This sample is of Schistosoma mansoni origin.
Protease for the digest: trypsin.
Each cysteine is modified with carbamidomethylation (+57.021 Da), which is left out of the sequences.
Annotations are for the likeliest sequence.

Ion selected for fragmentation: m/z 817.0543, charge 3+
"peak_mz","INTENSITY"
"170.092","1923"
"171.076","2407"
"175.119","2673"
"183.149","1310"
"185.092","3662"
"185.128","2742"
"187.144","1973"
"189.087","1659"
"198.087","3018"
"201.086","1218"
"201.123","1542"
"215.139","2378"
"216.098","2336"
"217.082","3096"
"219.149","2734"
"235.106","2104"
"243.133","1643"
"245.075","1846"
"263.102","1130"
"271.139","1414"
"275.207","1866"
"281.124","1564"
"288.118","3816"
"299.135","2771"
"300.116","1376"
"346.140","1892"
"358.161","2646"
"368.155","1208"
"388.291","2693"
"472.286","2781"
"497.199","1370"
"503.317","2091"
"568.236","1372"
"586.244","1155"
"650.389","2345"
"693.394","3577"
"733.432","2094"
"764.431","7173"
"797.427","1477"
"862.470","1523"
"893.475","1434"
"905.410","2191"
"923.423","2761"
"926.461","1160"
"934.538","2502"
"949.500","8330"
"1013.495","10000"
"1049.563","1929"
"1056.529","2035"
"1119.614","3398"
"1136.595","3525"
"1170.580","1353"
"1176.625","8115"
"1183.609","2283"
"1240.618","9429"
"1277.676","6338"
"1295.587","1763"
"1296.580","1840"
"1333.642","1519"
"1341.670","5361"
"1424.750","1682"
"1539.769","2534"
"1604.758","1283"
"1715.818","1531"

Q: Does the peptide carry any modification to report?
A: Yes, the following: oxidation on M18.

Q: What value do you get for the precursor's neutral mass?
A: With 1.00728 as the proton mass, (m/z − 1.00728) × 3 = 2448.141 Da.

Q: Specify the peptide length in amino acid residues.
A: 23 residues.

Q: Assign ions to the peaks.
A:
  275.207 y2 +KK
  388.291 y3 +L
  503.317 y4 +D
  650.389 y5 +F
  797.427 y6 +M[Oxidation]
  926.461 y7 +E
  1013.495 y8 +S
  1183.609 y10 +GI
  1240.618 y11 +G
  1341.670 y12 +T
  216.098 b3 +GGT
  862.470 y7-64
  949.500 y8-64
  1176.625 y11-64
  1277.676 y12-64
  1539.769 y14-64
  198.087 b3-18
  299.135 b4-18
  586.244 b7-18
  288.118 internal SEA
  358.161 internal LED

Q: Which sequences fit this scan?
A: GGTTSEALEDFTGGISEM[Oxidation]FDLKK
Match probability: 99%

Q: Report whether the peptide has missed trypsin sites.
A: n = 1; after K22.